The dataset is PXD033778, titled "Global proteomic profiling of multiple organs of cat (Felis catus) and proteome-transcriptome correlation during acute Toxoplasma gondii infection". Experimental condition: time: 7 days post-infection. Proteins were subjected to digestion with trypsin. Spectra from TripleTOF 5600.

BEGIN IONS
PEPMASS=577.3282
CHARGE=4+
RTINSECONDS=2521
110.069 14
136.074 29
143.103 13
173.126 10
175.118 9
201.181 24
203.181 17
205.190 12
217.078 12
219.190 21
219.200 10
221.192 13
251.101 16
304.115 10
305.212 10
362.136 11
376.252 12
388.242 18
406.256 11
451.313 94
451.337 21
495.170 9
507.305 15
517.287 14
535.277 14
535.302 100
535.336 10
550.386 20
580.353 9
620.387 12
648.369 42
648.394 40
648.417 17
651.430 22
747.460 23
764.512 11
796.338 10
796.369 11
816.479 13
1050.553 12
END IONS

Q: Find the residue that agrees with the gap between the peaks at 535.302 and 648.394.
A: Between the peaks lies a gap of 113.092, matching leucine or isoleucine (L/I), for which the residue mass is 113.084.

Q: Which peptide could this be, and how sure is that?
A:
1. [+304.2054]-TEIVSTDYDTLLTVK[+304.2054] - 0.99

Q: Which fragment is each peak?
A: y1 (451.313), y2 (550.386), y3 (651.430), y4 (764.512), b1 (406.256), b2 (535.302), b3 (648.394), b4 (747.460), b7 (1050.553), b2-H2O (517.287), b5-H2O (816.479), a2 (507.305), a3 (620.387), internal STD (304.115), internal TDYD (495.170), immonium Y (136.074), tag ion (305.212)

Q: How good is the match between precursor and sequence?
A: The m/z should be 577.3292 in theory, so the error is -1.8 ppm.

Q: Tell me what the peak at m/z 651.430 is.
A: m/z 651.430: y3, the last 3 residues (TVK), charge 1+.